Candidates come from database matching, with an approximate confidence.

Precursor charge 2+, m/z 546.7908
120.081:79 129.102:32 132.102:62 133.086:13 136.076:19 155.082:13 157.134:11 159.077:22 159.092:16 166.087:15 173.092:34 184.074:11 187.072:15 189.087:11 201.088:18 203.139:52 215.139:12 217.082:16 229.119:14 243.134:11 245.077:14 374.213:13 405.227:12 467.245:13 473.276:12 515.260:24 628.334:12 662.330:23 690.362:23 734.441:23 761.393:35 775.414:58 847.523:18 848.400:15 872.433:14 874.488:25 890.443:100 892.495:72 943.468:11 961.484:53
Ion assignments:
  132.10 y1 +L
  203.14 y2 +A
  892.50 y7
  201.09 b2 +AE
  515.26 b4 +KW
  662.33 b5 +F
  775.41 b6 +L
  890.44 b7 +D
  961.48 b8 +A
  874.49 y7-H2O
  872.43 b7-H2O
  943.47 b8-H2O
  173.09 a2
  159.08 int(DA-CO)
  187.07 int(DA)
  229.12 int(LD)
  120.08 immonium F
  159.09 immonium W
Match: AEKWFLDAL - near certain
Molecular formula: C53H77N11O14; Monoisotopic mass: 1091.5651 Da; Mass error: +1.7 ppm; Explained intensity: 66%; Cleavages seen: 6 of 8; Protein match: Cell division cycle protein 16 homolog (CDC16, Q13042); Position in protein: 421-429; Organism: Homo sapiens; Precursor neutral mass: 1091.567 Da

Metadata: This one is from Homo sapiens. The sample: material: primary tumor tissue (large intestine); clinical group: colorectal adenocarcinoma; extract: HLA class I peptides (W6/32 immunoprecipitation). Proteolytic digestion was not part of the sample preparation. MS used: Orbitrap Ascend.